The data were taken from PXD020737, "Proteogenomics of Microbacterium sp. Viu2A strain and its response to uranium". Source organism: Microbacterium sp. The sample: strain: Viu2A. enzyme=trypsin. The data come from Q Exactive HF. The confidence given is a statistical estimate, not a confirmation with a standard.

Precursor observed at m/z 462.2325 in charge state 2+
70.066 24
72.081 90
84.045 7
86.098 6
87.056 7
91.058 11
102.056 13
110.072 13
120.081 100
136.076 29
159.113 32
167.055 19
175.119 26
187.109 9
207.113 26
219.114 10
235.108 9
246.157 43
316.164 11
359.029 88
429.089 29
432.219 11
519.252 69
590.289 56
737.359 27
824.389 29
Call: VSFASEAGR (99%)
Chemical formula: C39H62N12O14
Monoisotopic mass: 922.4508 Da
Mass error: -0.4 ppm
Matched intensity: 66%
Bond coverage: 6 of 8
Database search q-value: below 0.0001
Precursor neutral mass: 922.450 Da
Marked peaks: 175.119 y1, 432.219 y4, 519.252 y5, 590.289 y6, 737.359 y7, 824.389 y8, 187.109 b2, 316.164 b3-H2O, 159.113 a2, 207.113 int. SF-CO, 219.114 int. FA, 235.108 int. SF, 72.081 V immonium, 84.045 E-H2O immonium, 102.056 E immonium, 120.081 F immonium